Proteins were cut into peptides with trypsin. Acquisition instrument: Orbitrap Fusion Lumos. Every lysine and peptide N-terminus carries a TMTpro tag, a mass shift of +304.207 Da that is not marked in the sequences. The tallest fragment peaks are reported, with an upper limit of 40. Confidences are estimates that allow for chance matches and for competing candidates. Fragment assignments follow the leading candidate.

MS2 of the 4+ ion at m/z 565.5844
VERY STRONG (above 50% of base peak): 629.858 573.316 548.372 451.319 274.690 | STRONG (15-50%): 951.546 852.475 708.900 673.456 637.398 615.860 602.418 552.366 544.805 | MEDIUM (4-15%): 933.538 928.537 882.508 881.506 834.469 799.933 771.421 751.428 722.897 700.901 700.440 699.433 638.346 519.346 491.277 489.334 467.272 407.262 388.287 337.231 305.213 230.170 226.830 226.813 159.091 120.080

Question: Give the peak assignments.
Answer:
  120.080 imm F
  159.091 imm W
  274.690 y2^2
  305.213 intact tag
  451.319 y1
  491.277 b2
  544.805 b7^2
  548.372 y2
  573.316 b8^2
  629.858 b9^2
  638.346 b3
  722.897 b10^2
  751.428 b4
  771.421 b11^2
  799.933 b12^2
  834.469 b5-H2O
  852.475 b5
  933.538 b6-H2O
  951.546 b6

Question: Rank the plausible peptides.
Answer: ADFLTVHGLWPGLPK [0.99]

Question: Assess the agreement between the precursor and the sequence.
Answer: theoretical_mz=565.5841; error=+0.5 ppm.